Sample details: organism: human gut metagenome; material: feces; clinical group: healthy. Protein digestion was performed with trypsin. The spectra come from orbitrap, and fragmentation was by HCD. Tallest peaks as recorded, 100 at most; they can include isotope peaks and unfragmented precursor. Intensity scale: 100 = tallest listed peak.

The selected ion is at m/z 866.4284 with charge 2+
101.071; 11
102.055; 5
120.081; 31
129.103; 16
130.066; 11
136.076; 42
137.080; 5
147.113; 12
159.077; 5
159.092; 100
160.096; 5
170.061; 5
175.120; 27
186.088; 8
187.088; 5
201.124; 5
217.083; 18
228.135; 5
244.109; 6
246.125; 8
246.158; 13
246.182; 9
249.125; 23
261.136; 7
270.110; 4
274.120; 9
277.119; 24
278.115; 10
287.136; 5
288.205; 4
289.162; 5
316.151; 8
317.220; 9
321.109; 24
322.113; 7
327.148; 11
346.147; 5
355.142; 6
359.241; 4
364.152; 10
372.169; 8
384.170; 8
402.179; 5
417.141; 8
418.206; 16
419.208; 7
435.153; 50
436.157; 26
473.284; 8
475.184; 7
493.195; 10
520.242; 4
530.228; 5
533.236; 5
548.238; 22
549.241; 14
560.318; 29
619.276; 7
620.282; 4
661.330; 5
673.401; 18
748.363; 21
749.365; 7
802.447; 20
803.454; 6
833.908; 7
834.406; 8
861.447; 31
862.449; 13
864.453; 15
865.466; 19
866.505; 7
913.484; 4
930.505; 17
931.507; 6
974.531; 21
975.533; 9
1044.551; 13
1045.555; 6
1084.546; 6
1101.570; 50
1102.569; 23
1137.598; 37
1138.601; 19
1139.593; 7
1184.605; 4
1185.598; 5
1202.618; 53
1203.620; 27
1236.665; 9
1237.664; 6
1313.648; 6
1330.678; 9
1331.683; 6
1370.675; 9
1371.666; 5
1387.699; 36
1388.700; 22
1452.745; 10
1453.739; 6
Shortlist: {"ASWGQTGNQEISNLAR": "99%"}
Elemental formula: C72H114N24O26 | Mass error: +5.0 ppm | Bond coverage: 14 of 15 | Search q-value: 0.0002 | Residues the ladder does not order: A1-S2
Fragment matches: 101.07 is Imm-Q; 102.06 is Imm-E; 159.08 is b2+; 159.09 is Imm-W; 160.10 is Imm-W M+1; 175.12 is y1+; 246.16 is y2+; 287.14 is internal GQT; 327.15 is b3-H2O+; 359.24 is y3+; 372.17 is internal WGQ; 384.17 is b4-H2O+; 402.18 is b4+; 473.28 is y4+; 560.32 is y5+; 673.40 is y6+; 802.45 is y7+; 803.45 is y7+ M+1; 913.48 is y8-NH3+; 930.51 is y8+; 931.51 is y8+ M+1; 1044.55 is y9+; 1045.56 is y9+ M+1; 1084.55 is y10-NH3+; 1101.57 is y10+; 1102.57 is y10+ M+1; 1184.61 is y11-H2O+; 1185.60 is y11-NH3+; 1202.62 is y11+; 1203.62 is y11+ M+1; 1313.65 is y12-NH3+; 1330.68 is y12+; 1331.68 is y12+ M+1; 1370.68 is y13-NH3+; 1387.70 is y13+; 1388.70 is y13+ M+1
Likely interfering peptide: FESEVYILSKDEGGR/2 at m/z 864.93, with 277.12 is b2+; 289.16 is y3+; 364.15 is b3+; 418.21 is y4+; 493.20 is b4+; 533.24 is y5+; 661.33 is y6+; 748.36 is y7+; 861.45 is y8+; 974.53 is y9+; 1137.60 is y10+; 1236.67 is y11+; 1452.75 is y13+